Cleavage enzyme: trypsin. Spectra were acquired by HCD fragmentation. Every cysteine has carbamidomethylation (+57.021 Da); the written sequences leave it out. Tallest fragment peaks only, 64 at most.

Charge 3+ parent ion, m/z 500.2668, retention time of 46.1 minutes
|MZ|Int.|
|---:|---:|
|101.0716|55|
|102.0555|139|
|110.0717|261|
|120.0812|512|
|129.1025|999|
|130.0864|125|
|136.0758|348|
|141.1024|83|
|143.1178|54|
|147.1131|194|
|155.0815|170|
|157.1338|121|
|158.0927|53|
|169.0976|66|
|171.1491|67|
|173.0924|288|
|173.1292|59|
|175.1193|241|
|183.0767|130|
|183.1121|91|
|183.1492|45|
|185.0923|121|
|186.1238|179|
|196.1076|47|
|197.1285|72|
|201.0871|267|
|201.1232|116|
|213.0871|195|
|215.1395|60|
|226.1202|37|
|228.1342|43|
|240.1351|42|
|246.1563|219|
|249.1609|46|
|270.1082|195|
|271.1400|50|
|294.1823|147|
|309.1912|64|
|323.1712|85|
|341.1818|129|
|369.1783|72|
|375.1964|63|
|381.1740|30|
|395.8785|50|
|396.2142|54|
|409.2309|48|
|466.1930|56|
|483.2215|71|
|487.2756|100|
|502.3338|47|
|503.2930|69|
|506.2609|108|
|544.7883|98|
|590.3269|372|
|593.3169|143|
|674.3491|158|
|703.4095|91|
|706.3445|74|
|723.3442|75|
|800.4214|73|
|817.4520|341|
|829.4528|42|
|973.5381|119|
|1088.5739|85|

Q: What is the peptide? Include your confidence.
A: EALPDGVNISKEAR
Probability: 0.99
Not ruled out: none in contention

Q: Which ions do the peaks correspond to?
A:
175.1193 → y1
246.1563 → y2
375.1964 → y3
503.2930 → y4
590.3269 → y5
703.4095 → y6
817.4520 → y7
409.2309 → y7^2
973.5381 → y9
487.2756 → y9^2
1088.5739 → y10
544.7883 → y10^2
593.3169 → y11^2
395.8785 → y11^3
201.0871 → b2
158.0927 → y1-NH3
800.4214 → y7-NH3
183.0767 → b2-H2O
102.0555 → a1
173.0924 → a2
270.1082 → int. PDG
271.1400 → int. GVN
369.1783 → int. PDGV
483.2215 → int. PDGVN
396.2142 → y11^3 M+1